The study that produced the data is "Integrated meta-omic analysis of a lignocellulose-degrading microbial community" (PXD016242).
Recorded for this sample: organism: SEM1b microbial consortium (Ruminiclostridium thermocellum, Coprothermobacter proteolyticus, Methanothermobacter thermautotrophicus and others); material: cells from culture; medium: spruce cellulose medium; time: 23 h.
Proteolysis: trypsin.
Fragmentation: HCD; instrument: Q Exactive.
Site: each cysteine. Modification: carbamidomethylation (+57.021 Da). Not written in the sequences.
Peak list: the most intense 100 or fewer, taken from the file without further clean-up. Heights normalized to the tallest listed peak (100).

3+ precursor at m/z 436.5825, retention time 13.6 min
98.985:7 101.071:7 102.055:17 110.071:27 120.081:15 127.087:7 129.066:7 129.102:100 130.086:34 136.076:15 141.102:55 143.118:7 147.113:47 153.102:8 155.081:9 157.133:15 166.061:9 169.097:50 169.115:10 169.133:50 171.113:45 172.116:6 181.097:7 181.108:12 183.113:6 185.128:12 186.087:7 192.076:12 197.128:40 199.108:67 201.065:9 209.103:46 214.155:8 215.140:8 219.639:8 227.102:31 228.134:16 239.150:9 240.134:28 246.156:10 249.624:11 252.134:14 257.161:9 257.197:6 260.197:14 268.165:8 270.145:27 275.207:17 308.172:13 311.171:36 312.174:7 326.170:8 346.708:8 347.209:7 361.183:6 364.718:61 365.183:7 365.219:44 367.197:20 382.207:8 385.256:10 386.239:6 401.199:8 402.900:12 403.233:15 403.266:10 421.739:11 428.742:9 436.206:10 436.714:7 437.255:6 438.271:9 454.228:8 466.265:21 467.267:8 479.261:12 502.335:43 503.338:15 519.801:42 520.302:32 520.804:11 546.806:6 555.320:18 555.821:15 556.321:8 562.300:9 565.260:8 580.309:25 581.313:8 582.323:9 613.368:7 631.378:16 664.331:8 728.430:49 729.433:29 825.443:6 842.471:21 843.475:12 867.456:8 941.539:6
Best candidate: TPAPVNPEVQKK
Conf.: 0.98
Lower-ranked matches: none found
Error: +0.9 ppm
Backbone bonds with an ion: 11 of 11
From protein: Conserved carboxylase region (Cthe_0701, A3DDA7)
Order taken from the database: none
Assigned peaks: 101.07 -> imm. Q, 102.06 -> imm. E, 129.10 -> y1-H2O, 130.09 -> y1-NH3, 147.11 -> y1, 171.11 -> a2, 172.12 -> a2 13C, 181.10 -> b2-H2O, 199.11 -> b2, 252.13 -> b3-H2O, 257.20 -> y2-H2O, 268.17 -> int APV, 270.15 -> b3, 275.21 -> y2, 311.17 -> int PVN, 312.17 -> int PVN 13C, 326.17 -> int PEV, 364.72 -> y6^2+, 365.22 -> int PAPV, 367.20 -> b4, 382.21 -> int APVN, 385.26 -> y3-H2O, 386.24 -> y3-NH3, 402.90 -> y11^3+, 403.23 -> y11^3+ 13C, 403.27 -> y3, 421.74 -> y7^2+, 438.27 -> a5, 454.23 -> int PEVQ, 466.27 -> b5, 467.27 -> b5 13C, 479.26 -> int PAPVN, 502.34 -> y4, 503.34 -> y4 13C, 519.80 -> y9^2+, 520.30 -> y9^2+ 13C, 520.80 -> y9^2+ 13C2, 546.81 -> y10-NH3^2+, 555.32 -> y10^2+, 555.82 -> y10^2+ 13C, 556.32 -> y10^2+ 13C2, 562.30 -> b6-H2O, 580.31 -> b6, 581.31 -> b6 13C, 582.32 -> int PEVQK, 613.37 -> y5-H2O, 631.38 -> y5, 728.43 -> y6, 729.43 -> y6 13C, 825.44 -> y7-NH3, 842.47 -> y7, 843.48 -> y7 13C, 941.54 -> y8